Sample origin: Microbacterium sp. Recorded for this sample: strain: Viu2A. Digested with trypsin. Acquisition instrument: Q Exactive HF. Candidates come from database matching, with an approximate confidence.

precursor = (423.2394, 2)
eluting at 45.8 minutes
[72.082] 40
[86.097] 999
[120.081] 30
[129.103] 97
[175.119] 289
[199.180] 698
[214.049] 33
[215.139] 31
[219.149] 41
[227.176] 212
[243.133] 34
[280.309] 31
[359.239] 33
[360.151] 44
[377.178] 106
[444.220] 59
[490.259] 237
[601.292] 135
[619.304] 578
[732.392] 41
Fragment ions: 175.119 = y1; 377.178 = y3; 490.259 = y4; 619.304 = y5; 732.392 = y6; 227.176 = b2; 360.151 = y3-NH3; 601.292 = y5-H2O; 199.180 = a2; 215.139 = internal-LE-CO; 243.133 = internal-LE; 86.097 = imm. L/I
Interpretation: LLEISDR (confidence 0.95); alternatively LIEISDR (confidence 0.05)
PTMs: none; Monoisotopic mass: 844.4654 Da; Precursor error: -1.4 ppm; Matched intensity: 90%; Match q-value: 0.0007; Neutral mass: 844.464 Da; Order not shown by the fragments: S5-D6